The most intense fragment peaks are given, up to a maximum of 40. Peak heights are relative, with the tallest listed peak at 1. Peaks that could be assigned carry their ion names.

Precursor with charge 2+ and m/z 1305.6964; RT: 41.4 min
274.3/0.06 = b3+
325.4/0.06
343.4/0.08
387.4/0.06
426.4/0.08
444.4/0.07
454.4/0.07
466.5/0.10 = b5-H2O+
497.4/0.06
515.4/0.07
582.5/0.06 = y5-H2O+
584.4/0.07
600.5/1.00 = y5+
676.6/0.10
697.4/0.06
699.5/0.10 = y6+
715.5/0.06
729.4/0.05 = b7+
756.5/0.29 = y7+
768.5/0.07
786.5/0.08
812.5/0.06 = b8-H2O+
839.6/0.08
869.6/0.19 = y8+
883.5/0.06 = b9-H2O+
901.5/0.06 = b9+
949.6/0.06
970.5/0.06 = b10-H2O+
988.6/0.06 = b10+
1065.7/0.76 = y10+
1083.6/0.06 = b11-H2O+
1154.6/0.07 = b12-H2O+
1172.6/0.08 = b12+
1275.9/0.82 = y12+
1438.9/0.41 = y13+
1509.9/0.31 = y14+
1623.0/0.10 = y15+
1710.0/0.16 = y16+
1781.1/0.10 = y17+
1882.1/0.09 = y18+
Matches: {"SADLPNMTASLAYPIPVIGVPVQEK": "70%", "SADLPNMTASIAYPLPVIGVPVQEK": "25%"}
I/L variants: identical fragment masses.

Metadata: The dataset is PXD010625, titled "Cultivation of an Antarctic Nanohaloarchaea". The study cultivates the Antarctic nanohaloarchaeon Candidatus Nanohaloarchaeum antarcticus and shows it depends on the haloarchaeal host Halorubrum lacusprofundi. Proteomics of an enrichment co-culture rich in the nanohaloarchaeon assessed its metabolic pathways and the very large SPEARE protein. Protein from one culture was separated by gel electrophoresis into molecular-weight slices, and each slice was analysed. The sample: run type: fraction series; organism: Candidatus Nanohaloarchaeum antarcticus with Halorubrum lacusprofundi (enrichment co-culture); material: cells (whole cell protein extract); extract: SDS-PAGE gel slice, in-gel trypsin digest; fraction: gel slice below 52 kDa. Proteins were proteolysed with trypsin. The measurements were made on Orbitrap Fusion Lumos. The fragment scans are low resolution (about ±0.5 m/z).